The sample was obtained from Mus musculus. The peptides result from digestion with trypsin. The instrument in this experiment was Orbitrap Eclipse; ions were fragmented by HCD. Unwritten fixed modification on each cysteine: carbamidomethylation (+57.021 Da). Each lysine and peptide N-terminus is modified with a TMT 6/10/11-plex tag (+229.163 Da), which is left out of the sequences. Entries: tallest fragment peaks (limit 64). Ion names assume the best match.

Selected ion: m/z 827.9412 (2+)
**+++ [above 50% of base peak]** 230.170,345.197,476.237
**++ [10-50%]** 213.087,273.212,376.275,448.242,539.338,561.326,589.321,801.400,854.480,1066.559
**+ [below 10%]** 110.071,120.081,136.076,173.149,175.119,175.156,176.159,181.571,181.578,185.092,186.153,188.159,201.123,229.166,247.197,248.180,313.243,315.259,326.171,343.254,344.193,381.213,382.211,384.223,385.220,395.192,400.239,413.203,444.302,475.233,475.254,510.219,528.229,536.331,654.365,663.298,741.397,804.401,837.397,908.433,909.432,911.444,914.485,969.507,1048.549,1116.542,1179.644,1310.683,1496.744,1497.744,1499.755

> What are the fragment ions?
376.275 y1 | 539.338 y2 | 654.365 y3 | 741.397 y4 | 854.480 y5 | 969.507 y6 | 1066.559 y7 | 1179.644 y8 | 1310.683 y9 | 345.197 b1 | 476.237 b2 | 589.321 b3 | 801.400 b5 | 914.485 b6 | 1116.542 b8 | 1048.549 y7-H2O | 448.242 a2 | 561.326 a3 | 185.092 int. PD-CO | 201.123 int. LS | 213.087 int. PD | 326.171 int. IPD | 413.203 int. PDLS | 528.229 int. PDLSD | 136.076 Y immonium | 230.170 intact tag

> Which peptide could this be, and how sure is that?
DMIPDLSDYK
Conf.: 99%

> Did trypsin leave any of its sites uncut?
No missed cleavages.

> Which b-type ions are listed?
b1, b2, b3, b5, b6 and b8.